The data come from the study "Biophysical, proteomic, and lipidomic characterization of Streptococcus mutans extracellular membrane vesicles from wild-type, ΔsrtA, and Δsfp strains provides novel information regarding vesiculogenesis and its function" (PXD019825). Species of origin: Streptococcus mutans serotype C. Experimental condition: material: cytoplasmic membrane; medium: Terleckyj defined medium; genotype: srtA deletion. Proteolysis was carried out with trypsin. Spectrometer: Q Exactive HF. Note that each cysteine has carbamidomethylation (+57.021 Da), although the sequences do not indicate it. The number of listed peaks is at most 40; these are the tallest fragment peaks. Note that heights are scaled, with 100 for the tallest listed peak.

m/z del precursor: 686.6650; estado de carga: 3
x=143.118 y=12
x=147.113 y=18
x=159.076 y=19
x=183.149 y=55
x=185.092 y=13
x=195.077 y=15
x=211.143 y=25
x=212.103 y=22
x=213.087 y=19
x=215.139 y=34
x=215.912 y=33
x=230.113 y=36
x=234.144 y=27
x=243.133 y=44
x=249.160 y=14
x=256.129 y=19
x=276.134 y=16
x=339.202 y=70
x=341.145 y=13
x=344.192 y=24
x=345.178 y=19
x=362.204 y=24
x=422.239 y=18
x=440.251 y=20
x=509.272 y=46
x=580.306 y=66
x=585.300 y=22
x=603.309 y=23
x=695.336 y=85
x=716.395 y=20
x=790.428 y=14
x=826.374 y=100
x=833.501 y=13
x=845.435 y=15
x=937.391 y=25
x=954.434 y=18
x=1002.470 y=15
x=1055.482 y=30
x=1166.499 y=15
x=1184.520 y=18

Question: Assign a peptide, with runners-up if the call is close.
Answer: SAPIQTYLETQMDAFQSK
Certainty: near certain, 99%

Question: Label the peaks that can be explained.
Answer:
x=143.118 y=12 [none]
x=147.113 y=18 [y1]
x=159.076 y=19 [b2]
x=183.149 y=55 [int PI-28]
x=185.092 y=13 [none]
x=195.077 y=15 [none]
x=211.143 y=25 [int PI]
x=212.103 y=22 [int QT-18]
x=213.087 y=19 [none]
x=215.139 y=34 [int LE-28]
x=215.912 y=33 [none]
x=230.113 y=36 [int QT]
x=234.144 y=27 [y2]
x=243.133 y=44 [int LE]
x=249.160 y=14 [none]
x=256.129 y=19 [b3]
x=276.134 y=16 [int FQ]
x=339.202 y=70 [int PIQ]
x=341.145 y=13 [none]
x=344.192 y=24 [y3-18]
x=345.178 y=19 [y3-17]
x=362.204 y=24 [y3]
x=422.239 y=18 [none]
x=440.251 y=20 [int PIQT]
x=509.272 y=46 [y4]
x=580.306 y=66 [y5]
x=585.300 y=22 [none]
x=603.309 y=23 [int PIQTY]
x=695.336 y=85 [y6]
x=716.395 y=20 [int PIQTYL]
x=790.428 y=14 [none]
x=826.374 y=100 [y7]
x=833.501 y=13 [none]
x=845.435 y=15 [none]
x=937.391 y=25 [none]
x=954.434 y=18 [y8]
x=1002.470 y=15 [none]
x=1055.482 y=30 [y9]
x=1166.499 y=15 [none]
x=1184.520 y=18 [y10]

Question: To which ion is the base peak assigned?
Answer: The annotation at m/z 826.374 is y7, which stands for the last 7 residues (MDAFQSK), charge 1+.

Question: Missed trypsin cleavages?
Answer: No missed sites.

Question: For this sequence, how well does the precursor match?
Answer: The calculated value is m/z 686.6665, and the resulting error is -2.1 ppm.

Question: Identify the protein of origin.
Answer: Penicillin-binding protein PBP2X (pbp2x, A0AAX1K0V7), residues 267 to 284.